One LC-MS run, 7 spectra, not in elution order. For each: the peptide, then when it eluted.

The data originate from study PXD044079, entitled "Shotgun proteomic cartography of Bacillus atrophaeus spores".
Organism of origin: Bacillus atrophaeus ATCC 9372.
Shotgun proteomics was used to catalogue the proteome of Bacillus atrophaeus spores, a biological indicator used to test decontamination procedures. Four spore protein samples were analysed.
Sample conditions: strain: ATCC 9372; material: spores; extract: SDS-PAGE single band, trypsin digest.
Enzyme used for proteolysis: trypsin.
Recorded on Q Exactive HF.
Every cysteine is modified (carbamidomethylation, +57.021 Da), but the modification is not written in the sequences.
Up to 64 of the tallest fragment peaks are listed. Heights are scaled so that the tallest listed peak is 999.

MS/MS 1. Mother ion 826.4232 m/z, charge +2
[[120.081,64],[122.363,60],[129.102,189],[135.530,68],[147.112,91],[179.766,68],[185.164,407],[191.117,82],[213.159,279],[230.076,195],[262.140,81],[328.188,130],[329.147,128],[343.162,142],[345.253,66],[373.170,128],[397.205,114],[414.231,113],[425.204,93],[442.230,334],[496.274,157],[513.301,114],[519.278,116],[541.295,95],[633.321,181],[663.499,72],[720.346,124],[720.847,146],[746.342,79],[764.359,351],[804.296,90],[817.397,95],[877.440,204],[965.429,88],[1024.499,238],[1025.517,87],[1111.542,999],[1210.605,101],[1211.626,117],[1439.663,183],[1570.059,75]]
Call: VLDNVSFIMNKEDK
Confidence: 0.99
Peak annotations: 147.112 y1, 262.140 y2, 519.278 y4, 633.321 y5, 764.359 y6, 877.440 y7, 1024.499 y8, 1111.542 y9, 1210.605 y10, 1439.663 y12, 720.346 y12(2+), 213.159 b2, 328.188 b3, 442.230 b4, 541.295 b5, 129.102 y1-H2O, 373.170 y3-H2O, 746.342 y6-H2O, 425.204 b4-NH3, 185.164 a2, 414.231 a4, 513.301 a5, 230.076 internal DN, 329.147 internal DNV, 343.162 internal LDN, 120.081 imm. F, 720.847 y12(2+)+i
Elution time: 80.8 minutes

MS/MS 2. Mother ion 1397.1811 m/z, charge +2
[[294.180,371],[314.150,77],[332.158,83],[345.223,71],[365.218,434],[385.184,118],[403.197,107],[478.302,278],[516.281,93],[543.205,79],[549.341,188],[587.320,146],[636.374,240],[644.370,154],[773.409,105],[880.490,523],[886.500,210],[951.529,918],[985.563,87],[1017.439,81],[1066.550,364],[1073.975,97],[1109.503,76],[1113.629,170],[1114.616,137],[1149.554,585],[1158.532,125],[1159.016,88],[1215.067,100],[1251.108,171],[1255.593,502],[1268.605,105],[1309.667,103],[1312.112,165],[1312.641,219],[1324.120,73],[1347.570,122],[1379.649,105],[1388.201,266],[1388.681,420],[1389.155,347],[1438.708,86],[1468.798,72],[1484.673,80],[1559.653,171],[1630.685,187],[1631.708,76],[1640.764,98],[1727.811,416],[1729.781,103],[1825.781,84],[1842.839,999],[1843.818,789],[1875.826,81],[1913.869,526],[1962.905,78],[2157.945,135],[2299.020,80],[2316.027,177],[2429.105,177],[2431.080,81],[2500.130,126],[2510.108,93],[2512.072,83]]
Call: GILPDSNEEVVRESSDDAPFSALAFK
Confidence: 0.99
Peak annotations: 294.180 y2, 365.218 y3, 478.302 y4, 549.341 y5, 636.374 y6, 880.490 y8, 951.529 y9, 1066.550 y10, 1268.605 y12, 1484.673 y14, 1640.764 y15, 1149.554 y21(2+), 1255.593 y23(2+), 1312.112 y24(2+), 1309.667 b12, 1438.708 b13, 1727.811 b16, 1842.839 b17, 1913.869 b18, 2316.027 b22, 1158.532 b22(2+), 2429.105 b23, 1215.067 b23(2+), 1324.120 b25(2+), 1825.781 b17-NH3, 2299.020 b22-NH3, 1388.201 precursor-H2O(2+), 1388.681 precursor-NH3(2+), 314.150 internal PFS-H2O, 332.158 internal PFS, 403.197 internal APFS, 516.281 internal PFSAL, 543.205 internal PDSNE, 587.320 internal PFSALA
Elution time: 110.7 minutes

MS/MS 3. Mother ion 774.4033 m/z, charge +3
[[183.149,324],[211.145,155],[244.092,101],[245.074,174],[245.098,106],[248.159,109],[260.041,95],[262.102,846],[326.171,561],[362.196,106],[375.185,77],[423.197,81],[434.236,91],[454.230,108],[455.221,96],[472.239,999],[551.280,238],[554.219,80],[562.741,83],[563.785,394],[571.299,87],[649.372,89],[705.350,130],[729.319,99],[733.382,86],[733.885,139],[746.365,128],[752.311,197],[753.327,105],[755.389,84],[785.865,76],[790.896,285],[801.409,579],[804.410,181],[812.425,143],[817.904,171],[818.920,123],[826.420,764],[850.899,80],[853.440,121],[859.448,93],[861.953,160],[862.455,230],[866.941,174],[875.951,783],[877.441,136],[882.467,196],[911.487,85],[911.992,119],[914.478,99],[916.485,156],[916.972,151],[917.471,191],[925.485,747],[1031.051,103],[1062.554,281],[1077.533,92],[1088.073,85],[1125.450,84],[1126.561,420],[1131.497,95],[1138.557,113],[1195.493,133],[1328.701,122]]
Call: NKHTQHLNELLHDAVVPLDQ
Confidence: 0.99
Peak annotations: 262.102 y2, 375.185 y3, 472.239 y4, 571.299 y5, 746.365 b6, 859.448 b7, 1328.701 b11, 733.382 b12(2+), 790.896 b13(2+), 826.420 b14(2+), 875.951 b15(2+), 925.485 b16(2+), 1088.073 b19(2+), 244.092 y2-H2O, 245.074 y2-NH3, 454.230 y4-H2O, 362.196 b3-H2O, 817.904 b14-NH3(2+), 866.941 b15-H2O(2+), 916.485 b16-H2O(2+), 916.972 b16-NH3(2+), 183.149 internal PL-CO, 211.145 internal PL, 326.171 internal PLD, 423.197 internal HDAV, 733.885 b12(2+)+i, 917.471 b16-NH3(2+)+i
Looks chimeric with: ANSGHPGMPM[+15.9949]GAAPM[+15.9949]AYTLWTK (3+), giving 248.159 y2, 434.236 y3, 752.311 b8, 882.467 y7, 1126.561 y9, 1195.493 b13
Elution time: 79.7 minutes

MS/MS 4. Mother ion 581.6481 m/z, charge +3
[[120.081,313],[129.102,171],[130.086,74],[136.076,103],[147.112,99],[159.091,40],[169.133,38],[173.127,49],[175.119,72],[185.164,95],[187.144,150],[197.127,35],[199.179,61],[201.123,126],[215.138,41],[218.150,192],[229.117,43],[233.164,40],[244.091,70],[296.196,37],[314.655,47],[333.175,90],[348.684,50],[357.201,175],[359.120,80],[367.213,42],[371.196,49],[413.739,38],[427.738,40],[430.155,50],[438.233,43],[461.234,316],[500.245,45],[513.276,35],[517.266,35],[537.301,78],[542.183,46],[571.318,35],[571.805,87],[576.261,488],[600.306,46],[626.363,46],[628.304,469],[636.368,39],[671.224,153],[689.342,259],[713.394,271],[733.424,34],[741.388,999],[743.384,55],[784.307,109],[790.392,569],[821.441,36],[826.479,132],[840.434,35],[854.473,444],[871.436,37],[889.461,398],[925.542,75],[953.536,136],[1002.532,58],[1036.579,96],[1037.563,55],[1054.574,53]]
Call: DLRDQIIVTIDGADAK
Confidence: 0.99
Peak annotations: 147.112 y1, 218.150 y2, 333.175 y3, 461.234 y5, 576.261 y6, 689.342 y7, 790.392 y8, 889.461 y9, 1002.532 y10, 229.117 b2, 500.245 b4, 628.304 b5, 314.655 b5(2+), 741.388 b6, 371.196 b6(2+), 854.473 b7, 427.738 b7(2+), 953.536 b8, 1054.574 b9, 129.102 y1-H2O, 130.086 y1-NH3, 1036.579 b9-H2O, 1037.563 b9-NH3, 201.123 a2, 600.306 a5, 713.394 a6, 826.479 a7, 925.542 a8, 187.144 internal TI-CO, 197.127 internal TI-H2O, 215.138 internal TI, 244.091 internal DQ, 359.120 internal DGAD, 513.276 internal LRDQ
Elution time: 108.7 minutes

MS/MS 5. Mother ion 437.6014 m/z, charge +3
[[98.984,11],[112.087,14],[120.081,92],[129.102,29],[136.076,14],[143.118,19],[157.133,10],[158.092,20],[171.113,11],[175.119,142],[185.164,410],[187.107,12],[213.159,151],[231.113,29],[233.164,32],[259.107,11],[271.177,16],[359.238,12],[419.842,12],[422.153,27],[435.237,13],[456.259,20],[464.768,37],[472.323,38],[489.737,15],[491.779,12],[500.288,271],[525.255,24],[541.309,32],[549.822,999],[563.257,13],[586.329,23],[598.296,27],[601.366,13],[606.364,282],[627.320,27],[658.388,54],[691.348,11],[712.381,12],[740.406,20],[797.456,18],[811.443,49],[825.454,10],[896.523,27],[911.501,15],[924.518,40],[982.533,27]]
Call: VLVANRGEIAIR
Confidence: 0.99
Peak annotations: 175.119 y1, 359.238 y3, 472.323 y4, 601.366 y5, 658.388 y6, 464.768 y8(2+), 500.288 y9(2+), 549.822 y10(2+), 606.364 y11(2+), 213.159 b2, 158.092 y1-NH3, 271.177 y2-NH3, 797.456 y7-NH3, 911.501 y8-NH3, 456.259 y8-NH3(2+), 982.533 y9-NH3, 491.779 y9-NH3(2+), 541.309 y10-NH3(2+), 185.164 a2, 143.118 internal VA-CO, 171.113 internal VA, 112.087 imm. R-NH3
Elution time: 54.6 minutes

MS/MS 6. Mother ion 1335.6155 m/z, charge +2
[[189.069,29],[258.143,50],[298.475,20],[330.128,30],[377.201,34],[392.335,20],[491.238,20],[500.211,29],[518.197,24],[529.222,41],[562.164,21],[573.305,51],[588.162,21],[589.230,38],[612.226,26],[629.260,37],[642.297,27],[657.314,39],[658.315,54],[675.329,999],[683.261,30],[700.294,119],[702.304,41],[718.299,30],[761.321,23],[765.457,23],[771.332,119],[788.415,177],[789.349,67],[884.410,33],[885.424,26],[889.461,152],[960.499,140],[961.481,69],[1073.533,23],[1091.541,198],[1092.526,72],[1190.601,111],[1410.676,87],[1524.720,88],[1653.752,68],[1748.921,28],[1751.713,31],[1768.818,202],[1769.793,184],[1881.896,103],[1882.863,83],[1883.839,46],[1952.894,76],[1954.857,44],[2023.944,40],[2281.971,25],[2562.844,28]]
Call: SIGMEEAAIDENGYVMATLPSNTEK
Confidence: 0.99
Peak annotations: 377.201 y3, 491.238 y4, 675.329 y6, 788.415 y7, 889.461 y8, 960.499 y9, 1091.541 y10, 1190.601 y11, 1410.676 y13, 1524.720 y14, 1653.752 y15, 1768.818 y16, 1881.896 y17, 1952.894 y18, 2023.944 y19, 258.143 b3, 718.299 b7, 789.349 b8, 657.314 y6-H2O, 658.315 y6-NH3, 1073.533 y10-H2O, 500.211 b5-H2O, 629.260 b6-H2O, 700.294 b7-H2O, 771.332 b8-H2O, 884.410 b9-H2O, 189.069 internal GM, 330.128 internal EEA, 529.222 internal PSNTE
Elution time: 108.9 minutes

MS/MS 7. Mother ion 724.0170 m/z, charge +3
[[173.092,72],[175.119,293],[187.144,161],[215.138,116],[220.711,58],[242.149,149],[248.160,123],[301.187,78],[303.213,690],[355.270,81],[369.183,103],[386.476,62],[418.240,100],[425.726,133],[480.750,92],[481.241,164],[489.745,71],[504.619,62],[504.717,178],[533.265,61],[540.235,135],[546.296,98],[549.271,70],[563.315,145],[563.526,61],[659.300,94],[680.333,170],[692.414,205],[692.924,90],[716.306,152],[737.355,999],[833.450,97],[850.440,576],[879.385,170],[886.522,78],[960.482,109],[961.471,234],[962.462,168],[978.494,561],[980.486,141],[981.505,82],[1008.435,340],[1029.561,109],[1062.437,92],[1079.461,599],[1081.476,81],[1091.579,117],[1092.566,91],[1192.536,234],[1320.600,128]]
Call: KTAENDGYEAIQLGFDDKR
Confidence: 0.99
Peak annotations: 175.119 y1, 303.213 y2, 418.240 y3, 533.265 y4, 680.333 y5, 737.355 y6, 369.183 y6(2+), 850.440 y7, 425.726 y7(2+), 978.494 y8, 489.745 y8(2+), 1091.579 y9, 546.296 y9(2+), 301.187 b3, 659.300 b6, 879.385 b8, 1008.435 b9, 504.717 b9(2+), 1079.461 b10, 540.235 b10(2+), 1192.536 b11, 1320.600 b12, 960.482 y8-H2O, 961.471 y8-NH3, 480.750 y8-H2O(2+), 481.241 y8-NH3(2+), 1062.437 b10-NH3, 173.092 internal TA, 242.149 internal IQ
Looks chimeric with: KLILM[+15.9949]GAAAPAFTK (2+), giving 248.160 y2, 355.270 b3, 563.315 y5, 833.450 y9, 980.486 y10
Elution time: 69.7 minutes